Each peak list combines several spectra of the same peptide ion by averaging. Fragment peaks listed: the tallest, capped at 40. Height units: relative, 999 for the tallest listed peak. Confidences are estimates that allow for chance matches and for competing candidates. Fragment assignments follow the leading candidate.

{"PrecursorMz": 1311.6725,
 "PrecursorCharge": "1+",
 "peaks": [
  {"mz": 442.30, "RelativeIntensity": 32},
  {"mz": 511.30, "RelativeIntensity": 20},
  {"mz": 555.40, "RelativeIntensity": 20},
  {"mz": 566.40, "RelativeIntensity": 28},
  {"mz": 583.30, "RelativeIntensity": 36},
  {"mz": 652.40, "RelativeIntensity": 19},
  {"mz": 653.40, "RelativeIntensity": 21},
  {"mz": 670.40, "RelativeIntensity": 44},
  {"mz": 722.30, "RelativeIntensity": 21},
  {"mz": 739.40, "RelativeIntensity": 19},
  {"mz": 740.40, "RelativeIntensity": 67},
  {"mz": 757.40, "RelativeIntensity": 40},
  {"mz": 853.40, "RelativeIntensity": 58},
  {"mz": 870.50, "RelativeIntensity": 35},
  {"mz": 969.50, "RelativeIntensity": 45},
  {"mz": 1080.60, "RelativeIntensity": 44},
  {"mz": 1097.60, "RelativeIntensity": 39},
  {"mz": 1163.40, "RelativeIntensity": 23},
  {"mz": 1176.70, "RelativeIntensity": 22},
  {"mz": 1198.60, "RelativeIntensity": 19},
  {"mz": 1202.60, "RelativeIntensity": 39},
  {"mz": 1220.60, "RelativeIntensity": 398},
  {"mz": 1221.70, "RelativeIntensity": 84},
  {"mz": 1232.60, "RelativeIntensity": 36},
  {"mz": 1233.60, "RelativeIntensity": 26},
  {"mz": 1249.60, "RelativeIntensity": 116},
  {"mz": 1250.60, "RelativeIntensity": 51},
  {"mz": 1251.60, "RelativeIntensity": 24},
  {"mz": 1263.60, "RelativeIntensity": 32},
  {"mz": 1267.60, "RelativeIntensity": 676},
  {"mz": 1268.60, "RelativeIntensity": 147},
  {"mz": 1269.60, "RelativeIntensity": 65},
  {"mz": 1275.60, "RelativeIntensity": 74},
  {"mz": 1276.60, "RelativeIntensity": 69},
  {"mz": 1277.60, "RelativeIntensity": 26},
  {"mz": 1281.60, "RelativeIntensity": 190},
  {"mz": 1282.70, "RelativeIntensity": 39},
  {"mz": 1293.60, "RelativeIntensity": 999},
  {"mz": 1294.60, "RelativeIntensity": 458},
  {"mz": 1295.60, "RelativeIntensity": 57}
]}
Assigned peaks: 670.40 y5, 757.40 y6 +S, 870.50 y7 +I, 969.50 y8 +V, 1097.60 y9 +Q, 1198.60 y10 +T, 739.40 y6-H2O, 1293.60 parent-H2O
Putative IDs: {"ITQVISSC[+57.0215]FTR": "99%"}
Monoisotopic mass: 1310.6653 Da
Intensity explained: 29%
From protein: Vitellogenin-2 (VTG2, P02845)
Organism: Gallus gallus
Order not shown by the fragments: S7-R11

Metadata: Taxon: Gallus gallus. The fragments were produced by CID. Fragment tolerance: 0.5 m/z.